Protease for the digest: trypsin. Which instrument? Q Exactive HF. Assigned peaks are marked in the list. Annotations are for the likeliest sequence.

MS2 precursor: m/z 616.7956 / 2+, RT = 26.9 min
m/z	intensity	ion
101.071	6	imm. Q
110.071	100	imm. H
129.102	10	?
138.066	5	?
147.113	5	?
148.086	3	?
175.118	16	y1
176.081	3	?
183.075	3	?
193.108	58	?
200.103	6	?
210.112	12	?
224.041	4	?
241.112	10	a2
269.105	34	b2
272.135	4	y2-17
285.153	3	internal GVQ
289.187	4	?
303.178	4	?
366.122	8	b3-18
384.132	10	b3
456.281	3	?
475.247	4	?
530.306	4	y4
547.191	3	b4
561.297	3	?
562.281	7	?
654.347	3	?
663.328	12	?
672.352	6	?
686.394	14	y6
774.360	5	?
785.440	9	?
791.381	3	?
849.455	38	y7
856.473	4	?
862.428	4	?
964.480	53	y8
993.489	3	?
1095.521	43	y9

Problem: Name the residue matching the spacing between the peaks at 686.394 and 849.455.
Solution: A gap of 163.061 fits tyrosine (Y), residue mass 163.063.

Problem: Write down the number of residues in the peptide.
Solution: Number of residues: 10.

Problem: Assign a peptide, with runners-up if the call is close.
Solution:
* HMDYGVQLNR, 0.99
Probably co-isolated: KLVDDTIAQAQTSGEAAK (3+, m/z 615.99): y1 147.113, y3 289.187, b4 456.281, y5 475.247, y6 562.281, y7 663.328, b6 672.352, b7 785.440, y8 791.381, b8 856.473, y9 862.428